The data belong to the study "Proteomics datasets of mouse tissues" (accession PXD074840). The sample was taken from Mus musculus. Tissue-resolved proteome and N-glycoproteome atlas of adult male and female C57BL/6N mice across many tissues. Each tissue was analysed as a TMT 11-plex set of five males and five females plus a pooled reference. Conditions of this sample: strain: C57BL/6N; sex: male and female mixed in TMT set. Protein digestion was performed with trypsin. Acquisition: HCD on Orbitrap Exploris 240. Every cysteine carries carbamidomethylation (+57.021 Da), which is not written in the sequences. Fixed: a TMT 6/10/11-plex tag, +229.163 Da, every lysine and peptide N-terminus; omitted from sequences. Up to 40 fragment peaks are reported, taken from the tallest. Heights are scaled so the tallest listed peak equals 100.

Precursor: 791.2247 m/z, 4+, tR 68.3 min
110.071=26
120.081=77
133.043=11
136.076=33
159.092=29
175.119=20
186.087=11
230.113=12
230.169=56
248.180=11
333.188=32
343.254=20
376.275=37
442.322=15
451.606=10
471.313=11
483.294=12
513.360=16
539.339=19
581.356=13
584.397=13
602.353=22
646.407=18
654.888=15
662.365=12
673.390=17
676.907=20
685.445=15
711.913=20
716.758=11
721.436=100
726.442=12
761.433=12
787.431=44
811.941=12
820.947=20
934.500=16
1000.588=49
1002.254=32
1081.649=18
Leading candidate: IVAATLSDPELFKEWKGNVK, highly likely, 90%
PTMs: only the fixed ones
Elemental formula: C136[13C]16H245N29[15N]4O38
Bonds covered: 8 of 19
Protein: Aspartate aminotransferase, cytoplasmic (Got1, P05201)
Species: Mus musculus
Measured neutral mass: 3160.870 Da
Residues the ladder does not order: L6-D8, P9-K16, G17-V19
Matched peaks:
immonium F	120.08
immonium W	159.09
whole tag	230.17
b1	343.25
y1	376.28
b2	442.32
b3	513.36
b4	584.40
y4	646.41
KEW internal	673.39
b5	685.45
y12³⁺	721.44
b8	1000.59
y12²⁺	1081.65